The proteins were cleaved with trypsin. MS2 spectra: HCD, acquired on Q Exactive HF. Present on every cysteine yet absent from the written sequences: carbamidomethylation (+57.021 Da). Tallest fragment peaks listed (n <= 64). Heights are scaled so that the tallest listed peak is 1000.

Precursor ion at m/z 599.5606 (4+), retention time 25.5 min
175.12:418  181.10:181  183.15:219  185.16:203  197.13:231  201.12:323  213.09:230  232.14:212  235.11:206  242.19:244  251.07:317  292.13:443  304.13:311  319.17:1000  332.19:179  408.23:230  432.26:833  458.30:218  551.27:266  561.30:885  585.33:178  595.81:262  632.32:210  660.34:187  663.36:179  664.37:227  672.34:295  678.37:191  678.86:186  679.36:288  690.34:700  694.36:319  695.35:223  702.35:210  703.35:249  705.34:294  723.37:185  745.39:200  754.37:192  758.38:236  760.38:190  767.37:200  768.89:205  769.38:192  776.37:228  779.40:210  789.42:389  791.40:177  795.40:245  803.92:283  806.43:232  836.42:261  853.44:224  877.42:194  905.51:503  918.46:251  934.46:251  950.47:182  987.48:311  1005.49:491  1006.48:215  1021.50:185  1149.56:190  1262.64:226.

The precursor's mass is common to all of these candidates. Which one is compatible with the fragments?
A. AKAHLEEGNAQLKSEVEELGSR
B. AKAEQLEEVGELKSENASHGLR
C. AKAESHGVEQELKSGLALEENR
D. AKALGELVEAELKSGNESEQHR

The answer is A. Matched b and y ions stand at 18 for A, 2 for B, 2 for C and 3 for D.

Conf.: 0.99
Fragment matches: 175.12 = y1, 319.17 = y3, 432.26 = y4, 561.30 = y5, 690.34 = y6, 789.42 = y7, 918.46 = y8, 1005.49 = y9, 723.37 = y13++, 408.23 = b4, 779.40 = b7, 836.42 = b8, 950.47 = b9, 1021.50 = b10, 1149.56 = b11, 1262.64 = b12, 803.92 = b15++, 853.44 = b16++, 672.34 = y6-H2O, 987.48 = y9-H2O, 678.86 = y12-H2O++, 679.36 = y12-NH3++, 795.40 = b15-NH3++, 242.19 = int LK